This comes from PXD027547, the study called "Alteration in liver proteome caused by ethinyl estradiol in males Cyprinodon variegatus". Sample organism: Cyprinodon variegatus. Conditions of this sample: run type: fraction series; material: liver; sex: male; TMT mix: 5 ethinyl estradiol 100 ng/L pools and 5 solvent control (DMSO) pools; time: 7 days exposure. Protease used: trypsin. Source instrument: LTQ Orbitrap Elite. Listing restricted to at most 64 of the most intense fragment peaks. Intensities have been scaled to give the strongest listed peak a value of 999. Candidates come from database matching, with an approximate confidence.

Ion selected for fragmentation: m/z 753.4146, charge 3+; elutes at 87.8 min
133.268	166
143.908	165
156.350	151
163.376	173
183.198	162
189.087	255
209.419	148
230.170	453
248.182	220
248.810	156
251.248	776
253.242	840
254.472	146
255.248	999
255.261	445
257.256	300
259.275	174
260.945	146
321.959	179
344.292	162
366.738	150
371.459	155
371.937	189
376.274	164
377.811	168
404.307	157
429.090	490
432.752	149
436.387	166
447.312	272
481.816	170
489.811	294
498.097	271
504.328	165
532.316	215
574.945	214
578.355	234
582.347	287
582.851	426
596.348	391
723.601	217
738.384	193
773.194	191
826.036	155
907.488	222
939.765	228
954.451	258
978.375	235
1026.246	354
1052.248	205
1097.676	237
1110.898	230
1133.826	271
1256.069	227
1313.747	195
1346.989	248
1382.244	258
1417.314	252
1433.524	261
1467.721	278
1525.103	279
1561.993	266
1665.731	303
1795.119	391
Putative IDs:
* [TMT6plex]-K[TMT6plex]FAGGSGQISEC[Carbamidomethyl]MAK[TMT6plex] (fairly high)
PTMs: a TMT 6/10/11-plex tag on the N-terminus, a TMT 6/10/11-plex tag on K1, carbamidomethylation on C12 and a TMT 6/10/11-plex tag on K15; Molecular formula: C89[13C]12H167N22[15N]3O28S2; Theoretical neutral mass: 2257.2167 Da; Precursor error: +2.3 ppm; Matched intensity: 13%; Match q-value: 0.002
Peak assignments:
133.268	166 n/a
143.908	165 n/a
156.350	151 n/a
163.376	173 n/a
183.198	162 n/a
189.087	255 n/a
209.419	148 n/a
230.170	453 intact tag
248.182	220 n/a
248.810	156 n/a
251.248	776 n/a
253.242	840 n/a
254.472	146 n/a
255.248	999 n/a
255.261	445 n/a
257.256	300 n/a
259.275	174 n/a
260.945	146 n/a
321.959	179 n/a
344.292	162 n/a
366.738	150 n/a
371.459	155 n/a
371.937	189 n/a
376.274	164 y1
377.811	168 n/a
404.307	157 n/a
429.090	490 n/a
432.752	149 n/a
436.387	166 n/a
447.312	272 y2
481.816	170 n/a
489.811	294 n/a
498.097	271 n/a
504.328	165 n/a
532.316	215 b7(2+)
574.945	214 n/a
578.355	234 y3
582.347	287 n/a
582.851	426 n/a
596.348	391 b8(2+)
723.601	217 n/a
738.384	193 y4
773.194	191 n/a
826.036	155 n/a
907.488	222 n/a
939.765	228 n/a
954.451	258 y6
978.375	235 n/a
1026.246	354 n/a
1052.248	205 n/a
1097.676	237 n/a
1110.898	230 n/a
1133.826	271 n/a
1256.069	227 n/a
1313.747	195 n/a
1346.989	248 n/a
1382.244	258 n/a
1417.314	252 n/a
1433.524	261 n/a
1467.721	278 n/a
1525.103	279 n/a
1561.993	266 n/a
1665.731	303 n/a
1795.119	391 n/a